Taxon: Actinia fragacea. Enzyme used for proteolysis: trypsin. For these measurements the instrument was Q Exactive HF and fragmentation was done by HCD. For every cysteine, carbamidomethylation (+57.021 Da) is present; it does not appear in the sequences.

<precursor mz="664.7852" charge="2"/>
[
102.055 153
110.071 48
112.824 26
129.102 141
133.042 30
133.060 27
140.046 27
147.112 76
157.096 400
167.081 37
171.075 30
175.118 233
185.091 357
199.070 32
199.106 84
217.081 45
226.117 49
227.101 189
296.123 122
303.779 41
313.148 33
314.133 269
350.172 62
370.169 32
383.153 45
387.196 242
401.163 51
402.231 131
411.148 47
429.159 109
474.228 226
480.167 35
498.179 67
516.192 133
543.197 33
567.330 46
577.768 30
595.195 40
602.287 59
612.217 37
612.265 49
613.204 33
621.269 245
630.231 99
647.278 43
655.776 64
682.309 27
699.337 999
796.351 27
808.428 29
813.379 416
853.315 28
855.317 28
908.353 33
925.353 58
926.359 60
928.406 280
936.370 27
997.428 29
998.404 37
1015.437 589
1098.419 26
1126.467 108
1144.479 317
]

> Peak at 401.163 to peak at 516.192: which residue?
The match is aspartate (D): gap 115.029, residue mass 115.027.

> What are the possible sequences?
SPESDNPQSPDR
Match probability: 0.99
Also possible: none

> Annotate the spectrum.
y1+ 175.118
y3+ 387.196
y4+ 474.228
y5+ 602.287
y6+ 699.337
y6++ 350.172
y7+ 813.379
y8+ 928.406
y9+ 1015.437
y10+ 1144.479
y11++ 621.269
b2+ 185.091
b3+ 314.133
b4+ 401.163
b5+ 516.192
b6+ 630.231
y3-NH3+ 370.169
y6-NH3+ 682.309
y7-NH3+ 796.351
y9-H2O+ 997.428
y9-NH3+ 998.404
y10-H2O+ 1126.467
y11-H2O++ 612.265
b2-H2O+ 167.081
b3-H2O+ 296.123
b4-H2O+ 383.153
b5-H2O+ 498.179
b6-H2O+ 612.217
b6-NH3+ 613.204
b9-NH3+ 925.353
a2+ 157.096
p-H2O++ 655.776
ES-H2O internal 199.070
PE-CO internal 199.106
ES internal 217.081
PQ internal 226.117
PE internal 227.101
PQS internal 313.148
PESD internal 429.159
PESDN internal 543.197
E immonium 102.055
b9-NH3+ isotope 926.359

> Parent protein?
Far upstream element-binding protein 3-like isoform X1 (LOC116290080, A0A6P8H924, Actinia tenebrosa), residues 338 to 349.

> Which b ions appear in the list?
b2, b3, b4, b5 and b6.

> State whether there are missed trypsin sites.
There are none.